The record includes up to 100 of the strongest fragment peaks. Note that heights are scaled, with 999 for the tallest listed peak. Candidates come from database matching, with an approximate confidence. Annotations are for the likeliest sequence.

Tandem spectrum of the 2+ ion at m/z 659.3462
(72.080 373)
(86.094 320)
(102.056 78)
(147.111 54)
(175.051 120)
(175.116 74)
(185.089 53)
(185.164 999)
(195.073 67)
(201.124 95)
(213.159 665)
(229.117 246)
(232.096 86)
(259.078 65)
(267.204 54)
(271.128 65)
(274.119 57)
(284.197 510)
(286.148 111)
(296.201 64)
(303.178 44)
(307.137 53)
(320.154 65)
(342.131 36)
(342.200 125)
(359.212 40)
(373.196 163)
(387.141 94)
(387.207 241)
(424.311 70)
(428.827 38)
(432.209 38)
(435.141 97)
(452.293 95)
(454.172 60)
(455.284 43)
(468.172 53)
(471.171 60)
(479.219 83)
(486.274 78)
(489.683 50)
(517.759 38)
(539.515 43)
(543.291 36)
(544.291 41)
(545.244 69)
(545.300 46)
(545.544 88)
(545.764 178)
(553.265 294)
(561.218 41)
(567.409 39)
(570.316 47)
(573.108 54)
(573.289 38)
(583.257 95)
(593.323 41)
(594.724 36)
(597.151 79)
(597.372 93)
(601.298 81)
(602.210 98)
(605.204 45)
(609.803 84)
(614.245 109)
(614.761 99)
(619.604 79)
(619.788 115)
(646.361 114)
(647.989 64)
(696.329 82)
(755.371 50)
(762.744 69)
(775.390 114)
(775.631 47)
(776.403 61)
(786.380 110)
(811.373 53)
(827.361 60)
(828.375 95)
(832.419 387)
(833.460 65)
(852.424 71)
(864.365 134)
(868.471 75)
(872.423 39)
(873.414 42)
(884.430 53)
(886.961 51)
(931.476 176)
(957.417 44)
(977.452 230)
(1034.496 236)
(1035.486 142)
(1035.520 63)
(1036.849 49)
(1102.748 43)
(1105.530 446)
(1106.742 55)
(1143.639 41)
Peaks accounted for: 175.116 is y1, 303.178 is y2, 545.300 is y4, 646.361 is y5, 775.390 is y6, 832.419 is y7, 931.476 is y8, 1034.496 is y9, 517.759 is y9(2+), 1105.530 is y10, 553.265 is y10(2+), 609.803 is y11(2+), 213.159 is b2, 284.197 is b3, 387.207 is b4, 486.274 is b5, 543.291 is b6, 286.148 is y2-17, 601.298 is y11-17(2+), 755.371 is b8-18, 868.471 is b9-18, 185.164 is a2, 359.212 is a4, 72.080 is imm(V), 86.094 is imm(L/I), 102.056 is imm(E)
Leading candidate: VIACVGETLEQR
Assignment confidence: confident
PTMs: none; Theoretical neutral mass: 1316.6758 Da; Error: +1.5 ppm; Matched intensity: 51%; Bond coverage: 10 of 11; Neutral mass: 1316.678 Da; Order not fixed by the main ion series: L9-E10

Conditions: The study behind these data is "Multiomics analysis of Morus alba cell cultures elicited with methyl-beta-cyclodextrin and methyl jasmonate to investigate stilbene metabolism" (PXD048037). The sample analysed here came from Morus alba. Recorded for this sample: material: suspension culture cells; extract: total protein, phenol extraction, tryptic digest; time: 24 h. Cleavage enzyme: trypsin. Spectra from 6550 iFunnel Q-TOF LC/MS, fragmentation method CID.